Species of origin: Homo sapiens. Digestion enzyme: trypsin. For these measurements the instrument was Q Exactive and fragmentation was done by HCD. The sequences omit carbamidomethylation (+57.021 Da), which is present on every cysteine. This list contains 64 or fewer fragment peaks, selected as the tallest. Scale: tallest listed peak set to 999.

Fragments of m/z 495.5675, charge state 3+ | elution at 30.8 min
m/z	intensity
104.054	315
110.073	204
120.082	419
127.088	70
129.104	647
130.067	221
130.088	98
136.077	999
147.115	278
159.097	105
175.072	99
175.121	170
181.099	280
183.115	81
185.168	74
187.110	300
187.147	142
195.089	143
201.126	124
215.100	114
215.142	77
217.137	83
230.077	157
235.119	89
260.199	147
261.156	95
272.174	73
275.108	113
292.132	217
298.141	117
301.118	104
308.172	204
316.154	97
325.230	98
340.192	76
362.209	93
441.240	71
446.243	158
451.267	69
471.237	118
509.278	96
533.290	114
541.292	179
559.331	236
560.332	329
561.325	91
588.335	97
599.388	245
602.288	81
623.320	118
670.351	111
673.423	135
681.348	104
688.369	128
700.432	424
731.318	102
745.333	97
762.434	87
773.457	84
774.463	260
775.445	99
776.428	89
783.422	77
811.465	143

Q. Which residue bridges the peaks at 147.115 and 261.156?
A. The gap amounts to 114.041; the matching residue is asparagine (N) at residue mass 114.043.

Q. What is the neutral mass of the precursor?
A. From (m/z − 1.00728) × 3 we get 1483.681 Da.

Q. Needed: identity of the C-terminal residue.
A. Lysine (K).

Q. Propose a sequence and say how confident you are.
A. GHIYMEMNFTNK
ID confidence: confident
Other possibilities: n/a

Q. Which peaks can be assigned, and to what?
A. y1 (147.115) | y2 (261.156) | y3 (362.209) | y4 (509.278) | y5 (623.320) | b2 (195.089) | b3 (308.172) | b4 (471.237) | b6 (731.318) | y1-18 (129.104) | y1-17 (130.088) | Imm-M (104.054) | Imm-H (110.073) | Imm-F (120.082) | Imm-Y (136.077)

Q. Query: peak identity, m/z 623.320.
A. The signal at m/z 623.320 is annotated y5: the last 5 residues (NFTNK), charge 1+.